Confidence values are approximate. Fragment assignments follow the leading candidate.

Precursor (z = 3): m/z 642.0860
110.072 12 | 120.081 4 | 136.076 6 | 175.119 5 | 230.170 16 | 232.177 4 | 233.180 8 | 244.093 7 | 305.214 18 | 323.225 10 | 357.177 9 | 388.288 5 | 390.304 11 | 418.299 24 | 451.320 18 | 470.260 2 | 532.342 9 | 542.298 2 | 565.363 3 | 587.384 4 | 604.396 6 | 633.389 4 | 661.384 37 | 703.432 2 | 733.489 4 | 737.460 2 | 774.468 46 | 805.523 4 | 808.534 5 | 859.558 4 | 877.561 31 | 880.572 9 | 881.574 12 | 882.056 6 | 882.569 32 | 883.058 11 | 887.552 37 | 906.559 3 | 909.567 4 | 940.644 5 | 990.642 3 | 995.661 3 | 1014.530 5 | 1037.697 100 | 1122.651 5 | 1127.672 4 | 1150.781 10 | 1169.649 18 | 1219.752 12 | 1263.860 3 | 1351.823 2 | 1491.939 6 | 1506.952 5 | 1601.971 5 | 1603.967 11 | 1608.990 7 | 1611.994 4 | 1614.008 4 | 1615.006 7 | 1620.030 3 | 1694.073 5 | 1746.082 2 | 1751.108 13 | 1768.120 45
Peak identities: 451.320 = y1 +K(tmtpro), 940.644 = y3 +GK(tmtpro), 1037.697 = y4 +P, 1150.781 = y5 +I, 1263.860 = y6 +L, 1506.952 = y8 +NE, 418.299 = b1 +(tmtpro)-I, 532.342 = b2 +N, 661.384 = b3 +E, 774.468 = b4 +L, 887.552 = b5 +I, 390.304 = a1, 633.389 = a3, 859.558 = a5, 244.093 = int NE, 357.177 = int NEL, 470.260 = int NELI, 587.384 = int PGK(tmtpro), 305.214 = tag ion
Candidates, best first:
* (tmtpro)-INELIPGK(tmtpro)K(tmtpro) (99%)
Molecular formula: C70[13C]21H157N15[15N]6O22 | Mass error: +1.2 ppm | Intensity explained: 49% | Cleavages seen: 7 of 8 | Source protein: Arginine-hydroxylase NDUFAF5, mitochondrial (NDUFAF5, A0A9F2N711) | Protein positions: 342-350 | Precursor neutral mass: 1923.236 Da

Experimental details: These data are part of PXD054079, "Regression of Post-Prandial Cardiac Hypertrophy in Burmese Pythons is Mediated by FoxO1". Species of origin: Python bivittatus. Digestion enzyme: trypsin. The instrument used was Q Exactive HF-X. Fragment peaks have been charge-reduced to 1+ wherever their charge could be determined.